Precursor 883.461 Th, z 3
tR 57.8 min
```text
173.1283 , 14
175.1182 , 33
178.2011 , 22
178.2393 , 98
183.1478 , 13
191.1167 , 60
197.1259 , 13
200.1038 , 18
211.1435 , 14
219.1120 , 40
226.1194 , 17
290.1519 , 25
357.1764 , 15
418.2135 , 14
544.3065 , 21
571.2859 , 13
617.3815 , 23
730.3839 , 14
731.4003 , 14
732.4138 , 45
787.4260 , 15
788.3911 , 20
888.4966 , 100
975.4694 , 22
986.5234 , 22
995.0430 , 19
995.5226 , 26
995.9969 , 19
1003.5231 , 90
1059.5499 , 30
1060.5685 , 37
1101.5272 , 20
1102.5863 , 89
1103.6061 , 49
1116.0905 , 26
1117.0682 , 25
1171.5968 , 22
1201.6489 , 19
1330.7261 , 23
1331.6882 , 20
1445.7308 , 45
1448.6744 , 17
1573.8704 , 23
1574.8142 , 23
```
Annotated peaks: y1 +R = 175.1182 | y5 = 617.3815 | y6 +D = 732.4138 | y8 +GV = 888.4966 | y9 +N(+0.98) = 1003.5231 | y10 +V = 1102.5863 | y11 +V = 1201.6489 | y12 +E = 1330.7261 | y13 +D = 1445.7308 | y14²⁺ +K = 787.4260 | y20²⁺ = 1059.5499 | y21²⁺ +L = 1116.0905 | b2 +AF = 219.1120 | b3 +A = 290.1519 | b4 +Q = 418.2135 | b8 = 788.3911 | y19-NH3²⁺ = 986.5234 | y22-NH3²⁺ = 1171.5968 | a2 = 191.1167 | internal-AQ = 200.1038
Candidate sequences: {"AFAQLEGASSLKDEVVN(+0.98)GVDLMVVR": "almost certain, 99%"}
Monoisotopic mass: 2647.3527 Da
Matched intensity: 57%
Bond coverage: 15 of 24
Measured neutral mass: 2647.361 Da
Residues the ladder does not order: A1-F2, E6-A8, S9-L11, G18-V19, L21-V24

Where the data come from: Source species: Pyropia haitanensis. Sample conditions: material: thalli; treatment: desiccation to 5% relative water content. Proteins were subjected to digestion with trypsin. Mass spectrometer: Orbitrap Fusion Lumos. Fragmentation method: HCD.